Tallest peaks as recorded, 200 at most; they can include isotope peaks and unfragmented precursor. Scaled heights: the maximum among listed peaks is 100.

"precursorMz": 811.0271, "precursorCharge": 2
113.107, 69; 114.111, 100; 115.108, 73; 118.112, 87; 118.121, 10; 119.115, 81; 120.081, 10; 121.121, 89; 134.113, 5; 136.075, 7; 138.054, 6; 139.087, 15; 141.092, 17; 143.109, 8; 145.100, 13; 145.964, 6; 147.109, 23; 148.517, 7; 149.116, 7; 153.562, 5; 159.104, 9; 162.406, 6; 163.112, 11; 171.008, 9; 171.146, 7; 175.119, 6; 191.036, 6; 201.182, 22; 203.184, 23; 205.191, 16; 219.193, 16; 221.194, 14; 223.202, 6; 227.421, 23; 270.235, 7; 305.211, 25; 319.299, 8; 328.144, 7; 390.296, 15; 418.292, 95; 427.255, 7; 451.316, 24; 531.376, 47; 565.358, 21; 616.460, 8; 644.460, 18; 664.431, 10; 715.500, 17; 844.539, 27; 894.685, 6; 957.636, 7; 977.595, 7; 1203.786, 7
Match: [iTRAQ8plex]-IIIAEIVNK[iTRAQ8plex] - 99%
Modified residues: an iTRAQ 8-plex tag on the N-terminus and an iTRAQ 8-plex tag on K9
Calculated mass: 1620.0436 Da
Share of listed intensity explained: 71%
Bond coverage: 8 of 8
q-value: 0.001
Measured neutral mass: 1620.040 Da
Marked peaks: 113.107 -> reporter ion, 114.111 -> reporter ion, 115.108 -> reporter ion, 118.112 -> reporter ion, 118.121 -> reporter ion, 119.115 -> reporter ion, 121.121 -> reporter ion, 305.211 -> intact tag, 390.296 -> a1+, 418.292 -> b1+, 427.255 -> int IIAE, 451.316 -> y1+, 531.376 -> b2+, 565.358 -> y2+, 616.460 -> a3+, 644.460 -> b3+, 664.431 -> y3+, 715.500 -> b4+, 844.539 -> b5+, 957.636 -> b6+, 977.595 -> y6+

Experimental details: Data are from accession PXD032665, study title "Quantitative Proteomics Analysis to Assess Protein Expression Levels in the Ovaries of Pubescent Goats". Origin (species): Capra hircus. The sample: strain: Anhui white goat; material: ovary; itraq mix: prepubertal and pubertal ovaries. The protease here was trypsin. MS/MS acquired on Q Exactive HF.